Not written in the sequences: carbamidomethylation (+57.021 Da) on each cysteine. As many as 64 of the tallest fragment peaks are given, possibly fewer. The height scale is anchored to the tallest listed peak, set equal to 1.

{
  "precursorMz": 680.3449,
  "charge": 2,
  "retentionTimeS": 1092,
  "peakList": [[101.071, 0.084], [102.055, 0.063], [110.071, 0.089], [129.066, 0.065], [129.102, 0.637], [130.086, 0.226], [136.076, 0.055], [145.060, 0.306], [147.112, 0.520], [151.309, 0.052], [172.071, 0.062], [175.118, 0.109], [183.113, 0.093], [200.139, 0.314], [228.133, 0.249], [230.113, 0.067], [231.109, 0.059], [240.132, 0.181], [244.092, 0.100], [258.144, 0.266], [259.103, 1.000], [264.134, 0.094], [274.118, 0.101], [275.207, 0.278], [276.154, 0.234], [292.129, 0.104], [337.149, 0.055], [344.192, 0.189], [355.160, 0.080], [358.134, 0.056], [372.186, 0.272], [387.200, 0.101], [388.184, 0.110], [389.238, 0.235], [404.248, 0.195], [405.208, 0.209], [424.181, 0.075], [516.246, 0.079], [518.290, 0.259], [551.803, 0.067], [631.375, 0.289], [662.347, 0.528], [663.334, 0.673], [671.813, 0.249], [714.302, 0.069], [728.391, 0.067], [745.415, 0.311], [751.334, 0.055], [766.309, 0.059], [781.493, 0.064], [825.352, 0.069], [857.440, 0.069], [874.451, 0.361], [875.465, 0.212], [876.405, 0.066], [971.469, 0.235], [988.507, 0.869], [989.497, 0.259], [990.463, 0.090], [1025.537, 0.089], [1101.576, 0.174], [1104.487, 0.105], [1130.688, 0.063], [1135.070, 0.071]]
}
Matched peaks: Q immonium = 101.071; E immonium = 102.055; y1 = 175.118; b2-H2O = 240.132; b2 = 258.144; a3 = 344.192; b3-NH3 = 355.160; internal ENN = 358.134; b3 = 372.186; y4 = 518.290; y5 = 631.375; y6-H2O = 728.391; y7-NH3 = 857.440; y7 = 874.451; y8-NH3 = 971.469; y8 = 988.507
ID: KENNQDLTLER
Posterior probability: 98%
Mass error: -2.8 ppm; Share of listed intensity explained: 28%; Bond coverage: 6 of 10; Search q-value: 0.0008; Protein match: Acyl-coenzyme A oxidase (MEDL_63026, A0A8S3V4R1); Neutral mass: 1358.675 Da; Stretches of unproven order: K1-E2, Q5-D6, T8-E10

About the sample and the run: This one is from Mytilus edulis. Peptides were generated by digestion with trypsin. Instrument: Q Exactive.